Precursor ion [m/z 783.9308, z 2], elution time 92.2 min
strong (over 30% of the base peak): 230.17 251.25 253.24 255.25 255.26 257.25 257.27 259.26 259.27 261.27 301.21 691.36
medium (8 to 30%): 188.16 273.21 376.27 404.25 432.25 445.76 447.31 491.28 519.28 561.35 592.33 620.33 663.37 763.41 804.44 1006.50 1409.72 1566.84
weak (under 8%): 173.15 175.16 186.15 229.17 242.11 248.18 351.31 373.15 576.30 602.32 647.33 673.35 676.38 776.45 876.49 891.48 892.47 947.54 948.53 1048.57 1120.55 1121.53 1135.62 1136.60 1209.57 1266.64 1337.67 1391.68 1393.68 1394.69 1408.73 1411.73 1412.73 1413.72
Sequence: (tmt)-AMSTALSDNAK(tmt)
Posterior probability: 99%
Runners-up: nothing close
Mods: a TMT 6/10/11-plex tag on the N-terminus and a TMT 6/10/11-plex tag on K11 | Chemical formula: C60[13C]8H117N15[15N]2O22S | Monoisotopic mass: 1565.8489 Da | Error: -1.2 ppm | Backbone bonds with an ion: 10 of 10 | Neutral mass: 1565.847 Da | Residues the ladder does not order: none
Fragment ions: 230.17 (cleaved tag), 273.21 (a1+), 301.21 (b1+), 376.27 (y1+), 404.25 (a2+), 432.25 (b2+), 447.31 (y2+), 491.28 (a3+), 519.28 (b3+), 561.35 (y3+), 592.33 (a4+), 602.32 (b4-H2O+), 620.33 (b4+), 663.37 (a5+), 673.35 (b5-H2O+), 676.38 (y4+), 691.36 (b5+), 763.41 (y5+), 776.45 (a6+), 804.44 (b6+), 876.49 (y6+), 891.48 (b7+), 947.54 (y7+), 1006.50 (b8+), 1120.55 (b9+), 1135.62 (y9+)

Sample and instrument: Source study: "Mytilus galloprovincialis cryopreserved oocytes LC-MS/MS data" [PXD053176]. The sample comes from Mytilus galloprovincialis. Conditions of this sample: material: oocytes; multiplexed conditions: seawater control, DMSO 1.5 M, ethylene glycol 1.5 M, each cryoprotectant with flash freezing or monitored slow freezing; fraction: 5. Enzymatic digestion was performed using trypsin. Analysis was carried out on LTQ Orbitrap Elite.